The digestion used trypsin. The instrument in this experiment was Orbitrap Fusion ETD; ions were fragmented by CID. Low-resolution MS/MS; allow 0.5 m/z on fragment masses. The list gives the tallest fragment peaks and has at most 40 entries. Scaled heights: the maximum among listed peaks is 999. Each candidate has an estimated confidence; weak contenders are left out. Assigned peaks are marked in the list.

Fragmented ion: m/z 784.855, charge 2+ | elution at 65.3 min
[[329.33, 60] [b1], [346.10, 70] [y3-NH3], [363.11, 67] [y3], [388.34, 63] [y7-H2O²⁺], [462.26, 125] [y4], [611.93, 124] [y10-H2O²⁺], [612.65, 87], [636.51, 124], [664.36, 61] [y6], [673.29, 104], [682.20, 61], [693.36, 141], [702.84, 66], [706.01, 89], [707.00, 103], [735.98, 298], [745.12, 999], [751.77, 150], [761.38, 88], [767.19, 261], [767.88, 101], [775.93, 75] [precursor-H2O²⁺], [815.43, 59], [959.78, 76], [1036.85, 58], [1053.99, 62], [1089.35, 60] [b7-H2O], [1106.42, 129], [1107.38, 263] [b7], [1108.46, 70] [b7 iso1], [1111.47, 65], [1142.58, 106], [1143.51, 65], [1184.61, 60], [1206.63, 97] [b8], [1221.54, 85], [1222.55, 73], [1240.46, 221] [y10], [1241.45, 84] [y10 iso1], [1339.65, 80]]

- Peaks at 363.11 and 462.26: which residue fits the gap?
  The residue matching the gap of 99.15 is valine (V), residue mass 99.07.

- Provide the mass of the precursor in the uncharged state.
  The neutral mass is 1567.695 Da, from (m/z − 1.00728) × 2.

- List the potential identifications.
  #1 (+229.16)-VGFY(+79.97)ESDVMGR: 99%

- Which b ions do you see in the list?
  b1, b7 and b8.

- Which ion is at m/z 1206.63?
  That's b8 at m/z 1206.63, in other words the first 8 residues (VGFYESDV), charge 1+.

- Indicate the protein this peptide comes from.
  Alpha-2-macroglobulin (A2M, P01023), residues 705 to 715.

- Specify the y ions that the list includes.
  y3, y4, y6 and y10.